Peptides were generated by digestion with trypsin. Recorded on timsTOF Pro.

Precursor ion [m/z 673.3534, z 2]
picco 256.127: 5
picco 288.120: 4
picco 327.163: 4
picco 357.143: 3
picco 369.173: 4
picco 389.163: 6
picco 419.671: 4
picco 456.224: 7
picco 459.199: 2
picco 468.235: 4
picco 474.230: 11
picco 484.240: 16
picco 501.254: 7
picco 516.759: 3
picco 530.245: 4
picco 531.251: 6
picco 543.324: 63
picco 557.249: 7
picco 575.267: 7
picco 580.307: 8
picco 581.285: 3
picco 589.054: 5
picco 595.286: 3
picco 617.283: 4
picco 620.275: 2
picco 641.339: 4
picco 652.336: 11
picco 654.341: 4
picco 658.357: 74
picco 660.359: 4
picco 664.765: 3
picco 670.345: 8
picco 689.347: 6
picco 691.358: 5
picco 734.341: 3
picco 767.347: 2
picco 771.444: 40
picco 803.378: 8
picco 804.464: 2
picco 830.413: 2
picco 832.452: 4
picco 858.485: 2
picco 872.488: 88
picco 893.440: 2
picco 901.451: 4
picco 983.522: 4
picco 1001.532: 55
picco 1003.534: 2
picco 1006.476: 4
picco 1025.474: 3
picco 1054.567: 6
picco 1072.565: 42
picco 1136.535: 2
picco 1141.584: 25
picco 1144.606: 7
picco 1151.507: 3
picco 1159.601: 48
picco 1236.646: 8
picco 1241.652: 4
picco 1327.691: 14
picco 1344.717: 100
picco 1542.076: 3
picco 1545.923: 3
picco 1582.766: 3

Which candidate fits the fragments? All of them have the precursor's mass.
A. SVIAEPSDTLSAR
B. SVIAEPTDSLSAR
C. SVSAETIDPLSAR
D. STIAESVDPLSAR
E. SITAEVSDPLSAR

Candidate C, SVSAETIDPLSAR. Count of matched b and y ions: 2 for A, 2 for B, 10 for C, 3 for D and 3 for E.

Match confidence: high
Marked peaks: 256.127 -> b3-H2O+ | 288.120 -> internal-SAE | 327.163 -> b4-H2O+ | 543.324 -> y5+ | 557.249 -> b6-H2O+ | 575.267 -> b6+ | 580.307 -> y11++ | 658.357 -> y6+ | 670.345 -> b7-H2O+ | 771.444 -> y7+ | 803.378 -> b8+ | 872.488 -> y8+ | 983.522 -> y9-H2O+ | 1001.532 -> y9+ | 1054.567 -> y10-H2O+ | 1072.565 -> y10+ | 1141.584 -> y11-H2O+ | 1159.601 -> y11+ | 1241.652 -> y12-NH3+